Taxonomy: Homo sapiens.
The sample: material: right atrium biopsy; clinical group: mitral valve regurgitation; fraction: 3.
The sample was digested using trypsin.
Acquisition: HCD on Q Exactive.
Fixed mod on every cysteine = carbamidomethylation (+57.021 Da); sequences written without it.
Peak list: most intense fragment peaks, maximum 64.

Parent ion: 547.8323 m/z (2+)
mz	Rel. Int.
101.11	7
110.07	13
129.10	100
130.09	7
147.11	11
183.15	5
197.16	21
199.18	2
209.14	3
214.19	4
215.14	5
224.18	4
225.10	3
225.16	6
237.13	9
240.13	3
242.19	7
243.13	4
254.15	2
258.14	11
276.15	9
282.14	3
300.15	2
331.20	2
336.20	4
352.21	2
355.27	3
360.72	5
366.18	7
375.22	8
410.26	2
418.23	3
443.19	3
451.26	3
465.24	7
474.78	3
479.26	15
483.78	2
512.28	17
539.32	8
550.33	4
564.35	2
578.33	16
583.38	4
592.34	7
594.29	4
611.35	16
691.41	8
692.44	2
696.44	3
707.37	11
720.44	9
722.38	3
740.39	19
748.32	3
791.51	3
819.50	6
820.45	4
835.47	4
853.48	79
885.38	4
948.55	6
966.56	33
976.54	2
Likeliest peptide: KIIEVHVEK 0.99
Matched intensity: 80%; Bond coverage: 8 of 8; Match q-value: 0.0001; From protein: DnaJ homolog subfamily A member 4 (DNAJA4, Q8WW22); Residues the ladder does not order: none
Peak identities: 129.10: y(1)-H2O, 853.48: y(7), 966.56: y(8), 740.39: y(6), 512.28: y(4), 611.35: y(5), 479.26: internal IEVH, 110.07: imm(H), 147.11: y(1), 258.14: y(2)-H2O, 276.15: y(2), 237.13: internal VH, 720.44: b(6), 539.32: precursor-NH3 2+, 375.22: y(3), 242.19: b(2), 366.18: internal EVH, 465.24: internal EVHV, 130.09: y(1)-NH3, 101.11: a(1), 948.55: b(8), 819.50: b(7), 225.16: b(2)-NH3, 360.72: b(6) 2+, 215.14: internal IE-CO, 583.38: b(5), 224.18: b(2)-H2O, 214.19: a(2), 835.47: y(7)-H2O, 243.13: internal IE, 336.20: internal VHV, 791.51: a(7), 209.14: internal VH-CO, 722.38: y(6)-H2O, 355.27: b(3), 474.78: b(8) 2+, 410.26: b(7) 2+, 483.78: y(8) 2+, 352.21: b(6)-NH3 2+, 692.44: a(6)